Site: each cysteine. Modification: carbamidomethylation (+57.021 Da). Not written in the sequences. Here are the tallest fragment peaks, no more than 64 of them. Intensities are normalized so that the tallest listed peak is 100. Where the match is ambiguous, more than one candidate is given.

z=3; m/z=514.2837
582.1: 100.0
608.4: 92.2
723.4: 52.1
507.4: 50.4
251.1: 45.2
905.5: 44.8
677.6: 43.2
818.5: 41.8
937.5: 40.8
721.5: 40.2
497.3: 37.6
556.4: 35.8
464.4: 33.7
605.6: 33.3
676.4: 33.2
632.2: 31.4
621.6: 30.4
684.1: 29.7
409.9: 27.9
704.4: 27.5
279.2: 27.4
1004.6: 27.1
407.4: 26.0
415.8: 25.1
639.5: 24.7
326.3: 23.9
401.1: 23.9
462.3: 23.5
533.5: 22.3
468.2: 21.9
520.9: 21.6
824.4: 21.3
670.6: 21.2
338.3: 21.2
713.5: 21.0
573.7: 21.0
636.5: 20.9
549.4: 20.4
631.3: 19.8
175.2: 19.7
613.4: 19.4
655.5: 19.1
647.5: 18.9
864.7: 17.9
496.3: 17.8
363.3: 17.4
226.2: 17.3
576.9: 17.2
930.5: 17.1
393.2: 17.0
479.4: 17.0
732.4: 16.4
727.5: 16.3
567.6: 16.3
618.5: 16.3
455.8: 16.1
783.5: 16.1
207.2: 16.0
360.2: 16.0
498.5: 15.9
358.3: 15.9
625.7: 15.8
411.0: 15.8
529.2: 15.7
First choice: SSSFKVSPLTFNVK, probability 99%
Molecular formula: C71H113N17O21
Theoretical neutral mass: 1539.8297 Da
Error: -0.3 ppm
Intensity explained: 30%
Cleavages seen: 9 of 13
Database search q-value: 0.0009
Identified fragments:
ion	m/z
y3	360.2
y4	507.4
y5	608.4
y6	721.5
y7	818.5
y7^2	409.9
y8	905.5
y9	1004.6
y12^2	684.1
y13^2	727.5
b2	175.2
b7	723.4
y6-17	704.4
b12-18^2	639.5

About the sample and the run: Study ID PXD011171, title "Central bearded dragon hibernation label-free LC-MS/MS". Material from Pogona vitticeps was analysed. Digest: trypsin. Tandem mass spectra were obtained on Orbitrap Fusion Lumos. MS2 resolution: low (0.5 m/z tolerance).